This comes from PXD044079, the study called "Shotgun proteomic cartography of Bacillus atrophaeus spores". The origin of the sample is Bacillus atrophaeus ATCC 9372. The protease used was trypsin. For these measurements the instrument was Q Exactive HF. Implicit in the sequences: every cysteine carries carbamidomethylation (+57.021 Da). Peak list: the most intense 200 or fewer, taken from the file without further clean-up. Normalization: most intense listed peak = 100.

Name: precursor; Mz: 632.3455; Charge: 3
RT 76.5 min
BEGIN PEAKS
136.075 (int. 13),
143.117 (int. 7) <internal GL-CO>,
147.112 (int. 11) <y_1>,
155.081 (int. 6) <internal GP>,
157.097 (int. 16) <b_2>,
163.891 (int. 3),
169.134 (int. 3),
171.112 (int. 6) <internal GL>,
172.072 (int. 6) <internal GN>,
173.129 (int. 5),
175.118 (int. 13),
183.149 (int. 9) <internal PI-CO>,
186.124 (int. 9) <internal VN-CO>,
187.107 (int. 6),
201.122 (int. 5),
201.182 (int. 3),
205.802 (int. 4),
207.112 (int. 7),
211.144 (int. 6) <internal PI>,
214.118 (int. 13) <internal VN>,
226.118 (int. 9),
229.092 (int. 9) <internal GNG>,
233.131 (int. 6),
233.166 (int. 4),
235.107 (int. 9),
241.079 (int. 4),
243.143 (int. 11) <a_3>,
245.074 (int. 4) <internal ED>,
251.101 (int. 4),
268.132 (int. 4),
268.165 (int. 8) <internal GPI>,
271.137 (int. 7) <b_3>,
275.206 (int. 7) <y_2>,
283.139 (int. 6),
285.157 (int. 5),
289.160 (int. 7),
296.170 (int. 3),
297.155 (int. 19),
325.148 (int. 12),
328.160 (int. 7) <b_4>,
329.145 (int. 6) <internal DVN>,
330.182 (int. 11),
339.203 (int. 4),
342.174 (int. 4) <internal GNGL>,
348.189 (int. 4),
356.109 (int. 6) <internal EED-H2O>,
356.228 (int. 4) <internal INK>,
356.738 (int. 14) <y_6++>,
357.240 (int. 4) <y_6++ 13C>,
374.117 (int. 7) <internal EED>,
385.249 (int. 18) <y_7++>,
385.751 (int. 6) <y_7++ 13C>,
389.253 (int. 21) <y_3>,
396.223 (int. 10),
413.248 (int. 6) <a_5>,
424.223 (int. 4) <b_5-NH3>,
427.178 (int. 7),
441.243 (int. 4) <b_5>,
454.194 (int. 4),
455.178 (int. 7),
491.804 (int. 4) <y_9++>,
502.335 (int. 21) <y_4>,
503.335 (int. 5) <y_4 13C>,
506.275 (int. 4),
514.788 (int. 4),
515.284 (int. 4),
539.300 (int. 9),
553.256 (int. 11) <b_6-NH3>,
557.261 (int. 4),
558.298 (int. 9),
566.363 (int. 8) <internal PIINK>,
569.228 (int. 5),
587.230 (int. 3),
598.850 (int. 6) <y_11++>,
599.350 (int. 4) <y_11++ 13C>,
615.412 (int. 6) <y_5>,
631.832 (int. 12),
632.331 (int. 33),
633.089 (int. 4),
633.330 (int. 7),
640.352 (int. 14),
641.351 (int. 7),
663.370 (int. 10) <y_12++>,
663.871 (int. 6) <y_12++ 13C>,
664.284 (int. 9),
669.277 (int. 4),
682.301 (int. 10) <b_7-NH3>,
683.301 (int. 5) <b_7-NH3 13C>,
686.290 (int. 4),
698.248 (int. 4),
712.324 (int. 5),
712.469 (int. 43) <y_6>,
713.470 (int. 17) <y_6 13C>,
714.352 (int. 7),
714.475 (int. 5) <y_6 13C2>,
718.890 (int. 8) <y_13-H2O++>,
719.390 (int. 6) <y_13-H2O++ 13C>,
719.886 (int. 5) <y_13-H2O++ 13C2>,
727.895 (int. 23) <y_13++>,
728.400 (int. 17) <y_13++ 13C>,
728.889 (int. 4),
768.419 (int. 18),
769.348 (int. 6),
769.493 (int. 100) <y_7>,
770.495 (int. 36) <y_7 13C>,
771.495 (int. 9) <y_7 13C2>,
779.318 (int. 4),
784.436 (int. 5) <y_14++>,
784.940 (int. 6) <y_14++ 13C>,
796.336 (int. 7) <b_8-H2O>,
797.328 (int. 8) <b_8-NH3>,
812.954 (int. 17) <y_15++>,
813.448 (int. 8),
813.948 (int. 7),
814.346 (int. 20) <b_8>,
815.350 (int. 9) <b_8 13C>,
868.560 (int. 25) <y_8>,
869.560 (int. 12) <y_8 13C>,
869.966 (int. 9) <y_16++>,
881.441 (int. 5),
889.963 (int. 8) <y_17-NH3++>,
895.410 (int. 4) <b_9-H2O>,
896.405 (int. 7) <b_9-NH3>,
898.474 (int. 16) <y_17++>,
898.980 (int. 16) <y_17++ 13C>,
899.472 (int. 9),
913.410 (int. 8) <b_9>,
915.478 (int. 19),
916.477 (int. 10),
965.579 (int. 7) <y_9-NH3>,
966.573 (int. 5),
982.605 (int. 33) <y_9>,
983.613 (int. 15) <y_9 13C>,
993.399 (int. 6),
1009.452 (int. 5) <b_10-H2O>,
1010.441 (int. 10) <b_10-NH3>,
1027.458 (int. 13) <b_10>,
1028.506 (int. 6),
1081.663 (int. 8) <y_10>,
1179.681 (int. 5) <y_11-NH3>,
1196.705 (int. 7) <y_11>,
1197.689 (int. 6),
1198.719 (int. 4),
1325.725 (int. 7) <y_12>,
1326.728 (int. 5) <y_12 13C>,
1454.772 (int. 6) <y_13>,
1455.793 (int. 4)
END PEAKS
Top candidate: VGNGLEEDVNVGPIINKK (very strong)
PTMs: none
Molecular formula: C82H139N23O28
Calculated monoisotopic mass: 1894.0160 Da
Error: -0.7 ppm
Share of listed intensity explained: 66%
Cleavages seen: 17 of 17
From protein: Aldehyde dehydrogenase (BATR1942_20665, A0ABN3ZJD4)
Measured neutral mass: 1894.015 Da
Apparently also in the isolation window: FSLFQTHLNR [z=2] - 175.118 y_1, 235.107 b_2, 289.160 y_2, 348.189 b_3, 539.300 y_4, 640.352 y_5, 915.478 y_7